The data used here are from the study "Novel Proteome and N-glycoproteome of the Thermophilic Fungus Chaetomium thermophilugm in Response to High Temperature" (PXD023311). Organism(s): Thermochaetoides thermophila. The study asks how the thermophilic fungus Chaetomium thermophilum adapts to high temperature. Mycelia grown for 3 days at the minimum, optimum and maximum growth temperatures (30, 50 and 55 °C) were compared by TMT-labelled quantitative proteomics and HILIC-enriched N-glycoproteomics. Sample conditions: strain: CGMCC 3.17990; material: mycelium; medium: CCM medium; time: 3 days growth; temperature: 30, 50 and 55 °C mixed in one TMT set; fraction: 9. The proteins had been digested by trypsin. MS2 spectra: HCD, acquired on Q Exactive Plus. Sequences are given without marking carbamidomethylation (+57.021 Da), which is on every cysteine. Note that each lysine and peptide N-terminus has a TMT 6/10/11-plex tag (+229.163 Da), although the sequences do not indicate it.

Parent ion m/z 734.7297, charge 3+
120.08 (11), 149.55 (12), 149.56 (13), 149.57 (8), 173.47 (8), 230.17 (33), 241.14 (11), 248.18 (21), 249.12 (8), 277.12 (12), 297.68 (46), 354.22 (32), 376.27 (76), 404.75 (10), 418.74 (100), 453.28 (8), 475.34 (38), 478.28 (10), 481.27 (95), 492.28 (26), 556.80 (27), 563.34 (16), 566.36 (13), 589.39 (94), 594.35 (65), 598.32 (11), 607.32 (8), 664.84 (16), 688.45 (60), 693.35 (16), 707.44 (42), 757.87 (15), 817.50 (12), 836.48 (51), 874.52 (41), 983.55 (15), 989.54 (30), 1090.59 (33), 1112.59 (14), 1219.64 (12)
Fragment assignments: 120.08 immonium F, 230.17 intact tag, 241.14 b3++, 249.12 int EF-CO, 277.12 int EF, 297.68 b4++, 354.22 b5++, 376.27 y1, 418.74 b6++, 453.28 a3, 475.34 y2, 481.27 b3, 492.28 b7++, 556.80 b8++, 566.36 a4, 589.39 y3, 594.35 b4, 598.32 b9-H2O++, 607.32 b9++, 664.84 b10++, 688.45 y4, 693.35 b11++, 707.44 b5, 757.87 b12++, 817.50 y5, 836.48 b6, 874.52 y6, 983.55 b7, 989.54 y7, 1090.59 y8, 1112.59 b8, 1219.64 y9
Call: GGHILEFETDGEVNVK, 0.99
Formula: C92[13C]8H158N22[15N]2O31
Precursor mass error: -2.8 ppm
Share of listed intensity explained: 92%
Bonds covered: 13 of 15
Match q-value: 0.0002
Protein: Alpha-acetolactate decarboxylase (CTHT_0019020, G0S2Z2)
Residues the ladder does not order: G1-H3